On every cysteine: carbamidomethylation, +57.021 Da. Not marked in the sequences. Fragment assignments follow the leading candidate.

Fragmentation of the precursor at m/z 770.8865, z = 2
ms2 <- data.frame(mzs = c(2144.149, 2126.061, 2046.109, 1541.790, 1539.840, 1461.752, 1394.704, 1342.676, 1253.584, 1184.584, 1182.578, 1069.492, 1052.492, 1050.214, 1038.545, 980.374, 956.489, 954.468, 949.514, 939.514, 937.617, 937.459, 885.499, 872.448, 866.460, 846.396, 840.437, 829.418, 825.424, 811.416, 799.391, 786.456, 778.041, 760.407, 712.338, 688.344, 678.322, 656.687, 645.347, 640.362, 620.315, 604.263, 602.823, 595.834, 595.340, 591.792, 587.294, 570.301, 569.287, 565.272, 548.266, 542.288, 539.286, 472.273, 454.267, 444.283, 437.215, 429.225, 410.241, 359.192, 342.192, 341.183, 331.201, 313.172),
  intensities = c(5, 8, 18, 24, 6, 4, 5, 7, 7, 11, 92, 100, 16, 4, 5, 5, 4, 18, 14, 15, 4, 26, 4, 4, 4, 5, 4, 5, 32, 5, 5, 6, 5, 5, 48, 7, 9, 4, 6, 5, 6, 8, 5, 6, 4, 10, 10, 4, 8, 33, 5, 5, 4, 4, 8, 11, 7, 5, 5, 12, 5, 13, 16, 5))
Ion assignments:
mz,ion
437.215,y3+
565.272,y4+
712.338,y5+
825.424,y6+
954.468,y7+
1069.492,y8+
1182.578,y9+
591.792,y9++
359.192,b4+
472.273,b5+
688.344,b12++
341.183,b4-H2O+
454.267,b5-H2O+
569.287,b6-H2O+
811.416,b8-H2O+
444.283,a5+
Likeliest peptide: ASSIIDELFQDRF - firm
Mass error: +1.0 ppm
Protein match: Clusterin (CLU, P10909)
Organism: Homo sapiens
Neutral mass: 1539.758 Da
Specificity: one end was not made by the enzyme

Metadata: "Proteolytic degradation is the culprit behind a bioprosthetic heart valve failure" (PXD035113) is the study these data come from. The material is from Homo sapiens. The protease used was trypsin. Tandem mass spectra were obtained on maXis.